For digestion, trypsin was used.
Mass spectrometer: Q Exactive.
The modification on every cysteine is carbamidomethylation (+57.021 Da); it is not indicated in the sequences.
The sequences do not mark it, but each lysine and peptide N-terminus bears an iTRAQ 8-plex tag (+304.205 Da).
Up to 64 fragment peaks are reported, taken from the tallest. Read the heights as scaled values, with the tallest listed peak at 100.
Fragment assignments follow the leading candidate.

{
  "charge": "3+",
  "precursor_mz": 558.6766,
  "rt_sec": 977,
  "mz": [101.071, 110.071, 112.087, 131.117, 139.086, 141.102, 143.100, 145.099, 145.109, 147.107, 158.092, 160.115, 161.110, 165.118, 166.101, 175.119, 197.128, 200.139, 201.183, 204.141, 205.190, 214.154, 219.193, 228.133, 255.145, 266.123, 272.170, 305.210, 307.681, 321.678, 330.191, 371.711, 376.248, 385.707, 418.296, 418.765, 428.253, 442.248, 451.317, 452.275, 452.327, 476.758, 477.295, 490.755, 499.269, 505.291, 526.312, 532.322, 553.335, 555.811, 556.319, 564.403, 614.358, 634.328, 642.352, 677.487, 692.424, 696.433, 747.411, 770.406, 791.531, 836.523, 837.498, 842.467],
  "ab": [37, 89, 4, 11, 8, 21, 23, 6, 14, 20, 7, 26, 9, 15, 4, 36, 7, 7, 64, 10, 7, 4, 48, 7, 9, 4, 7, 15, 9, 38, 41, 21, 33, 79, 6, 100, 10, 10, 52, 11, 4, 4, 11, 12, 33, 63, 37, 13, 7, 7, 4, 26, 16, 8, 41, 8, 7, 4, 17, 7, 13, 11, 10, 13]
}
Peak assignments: 451.32 is y1 +K, 564.40 is y2 +I, 677.49 is y3 +L, 791.53 is y4 +N, 376.25 is b1 +A, 505.29 is b2 +E, 642.35 is b3 +H, 321.68 is b3^2, 770.41 is b4 +Q, 385.71 is b4^2, 442.25 is b5^2 +I, 499.27 is b6^2 +N, 555.81 is b7^2 +L, 490.76 is b6-17^2, 477.30 is a2, 614.36 is a3, 200.14 is int IN-28, 228.13 is int IN, 266.12 is int HQ, 101.07 is imm(Q), 110.07 is imm(H), 305.21 is cleaved tag
Best candidate: AEHQINLIK, probability 0.99
Modified residues: only the fixed ones
Theoretical neutral mass: 1673.0086 Da
Explained intensity: 47%
Bond coverage: 8 of 8
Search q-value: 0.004
Peptide ends: one end was not made by the enzyme
Order not fixed by the main ion series: none